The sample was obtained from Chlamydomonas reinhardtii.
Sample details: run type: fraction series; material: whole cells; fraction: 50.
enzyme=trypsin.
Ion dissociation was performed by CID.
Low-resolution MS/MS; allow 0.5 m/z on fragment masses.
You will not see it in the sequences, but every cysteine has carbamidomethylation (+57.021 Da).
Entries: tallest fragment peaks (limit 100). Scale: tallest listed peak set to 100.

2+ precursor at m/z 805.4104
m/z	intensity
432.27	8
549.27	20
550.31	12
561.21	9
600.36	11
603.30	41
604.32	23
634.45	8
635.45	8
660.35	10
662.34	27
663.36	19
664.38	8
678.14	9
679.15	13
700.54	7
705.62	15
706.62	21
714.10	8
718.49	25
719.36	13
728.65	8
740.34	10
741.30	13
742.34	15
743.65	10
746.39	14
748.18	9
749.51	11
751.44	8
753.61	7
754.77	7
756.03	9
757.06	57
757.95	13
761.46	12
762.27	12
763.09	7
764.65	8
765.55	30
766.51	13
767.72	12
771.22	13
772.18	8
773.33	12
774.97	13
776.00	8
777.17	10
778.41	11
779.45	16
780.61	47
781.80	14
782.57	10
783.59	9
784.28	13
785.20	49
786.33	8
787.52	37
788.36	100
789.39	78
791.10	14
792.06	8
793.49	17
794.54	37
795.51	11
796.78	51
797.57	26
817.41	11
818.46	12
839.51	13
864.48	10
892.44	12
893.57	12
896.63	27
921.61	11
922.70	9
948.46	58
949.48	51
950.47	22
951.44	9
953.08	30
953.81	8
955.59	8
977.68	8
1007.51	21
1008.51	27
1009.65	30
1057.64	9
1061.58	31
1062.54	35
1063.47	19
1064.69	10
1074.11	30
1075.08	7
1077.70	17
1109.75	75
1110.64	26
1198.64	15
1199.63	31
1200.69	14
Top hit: PGVSAHIMVDNVNTR (confidence 99%)
PTMs: none
Share of listed intensity explained: 20%
Bonds covered: 8 of 14
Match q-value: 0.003
Organism: Chlamydomonas reinhardtii
Measured neutral mass: 1608.806 Da
Stretches of unproven order: V3-A5, N11-R15
Peak labels:
m/z 549.27: b6+
m/z 603.30: y5+
m/z 662.34: b7+
m/z 718.49: y6+ or b14++
m/z 728.65: y13++
m/z 757.06: y14++
m/z 793.49: b8+
m/z 796.78: precursor-H2O++
m/z 817.41: y7+
m/z 892.44: b9+
m/z 948.46: y8+
m/z 1007.51: b10+
m/z 1061.58: y9+
m/z 1198.64: y10+